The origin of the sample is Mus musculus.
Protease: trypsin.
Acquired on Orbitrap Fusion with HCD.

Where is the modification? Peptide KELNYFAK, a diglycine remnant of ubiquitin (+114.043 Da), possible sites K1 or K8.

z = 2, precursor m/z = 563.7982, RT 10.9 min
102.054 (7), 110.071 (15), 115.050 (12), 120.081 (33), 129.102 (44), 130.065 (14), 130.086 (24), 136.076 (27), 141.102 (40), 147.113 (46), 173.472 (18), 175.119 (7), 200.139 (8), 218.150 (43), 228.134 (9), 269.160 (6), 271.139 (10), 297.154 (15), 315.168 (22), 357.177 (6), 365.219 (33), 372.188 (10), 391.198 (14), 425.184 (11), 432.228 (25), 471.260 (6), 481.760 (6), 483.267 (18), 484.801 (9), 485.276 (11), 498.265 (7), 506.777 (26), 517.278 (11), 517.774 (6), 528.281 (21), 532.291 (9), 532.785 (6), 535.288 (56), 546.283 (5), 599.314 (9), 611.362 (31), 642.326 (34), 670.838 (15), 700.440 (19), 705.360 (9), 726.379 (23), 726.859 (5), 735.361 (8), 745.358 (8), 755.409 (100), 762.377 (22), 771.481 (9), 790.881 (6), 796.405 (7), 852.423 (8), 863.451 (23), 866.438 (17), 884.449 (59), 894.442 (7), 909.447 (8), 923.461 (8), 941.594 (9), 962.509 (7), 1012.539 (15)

K1, not K8, is consistent with y(1) at 147.113, y(6) at 755.409 and y(7) at 884.449. The modification sits at K1, so the peptide is K(+114.04)ELNYFAK.

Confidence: 99%
Assignments: 102.054 [Imm-E], 120.081 [Imm-F], 129.102 [y(1)-H2O], 130.086 [y(1)-NH3], 136.076 [Imm-Y], 147.113 [y(1)], 200.139 [y(2)-H2O], 218.150 [y(2)], 228.134 [int. LN], 357.177 [int. ELN], 365.219 [y(3)], 372.188 [b(2)], 391.198 [int. LNY], 425.184 [int. NYF], 485.276 [b(3)], 528.281 [y(4)], 599.314 [b(4)], 642.326 [y(5)], 745.358 [b(5)-NH3], 755.409 [y(6)], 762.377 [b(5)], 866.438 [y(7)-H2O], 884.449 [y(7)], 909.447 [b(6)]